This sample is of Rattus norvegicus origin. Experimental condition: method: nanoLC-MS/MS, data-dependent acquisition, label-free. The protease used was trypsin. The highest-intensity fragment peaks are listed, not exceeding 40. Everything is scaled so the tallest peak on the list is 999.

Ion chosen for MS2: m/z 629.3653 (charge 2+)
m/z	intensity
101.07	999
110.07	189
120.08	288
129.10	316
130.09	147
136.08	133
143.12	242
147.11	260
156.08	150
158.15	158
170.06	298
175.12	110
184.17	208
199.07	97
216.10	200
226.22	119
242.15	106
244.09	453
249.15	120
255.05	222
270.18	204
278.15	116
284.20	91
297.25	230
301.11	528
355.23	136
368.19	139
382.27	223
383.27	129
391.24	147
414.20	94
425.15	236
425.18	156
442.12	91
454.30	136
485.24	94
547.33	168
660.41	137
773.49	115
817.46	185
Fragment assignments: y1 (147.11) | y2 (278.15) | y3 (391.24) | y5 (547.33) | y6 (660.41) | y7 (773.49) | b2 (244.09) | b3 (301.11) | b4 (414.20) | b5 (485.24) | y1-H2O (129.10) | y1-NH3 (130.09) | a1 (101.07) | a2 (216.10) | int. GLA (242.15) | int. IGV (270.18) | int. IIG (284.20) | int. GLAI (355.23) | int. IIGV (383.27)
Possible identities:
1. [+57.0215]-ADGLAIIGVLMK (70%)
2. other (30%)
Observed mass: 1256.716 Da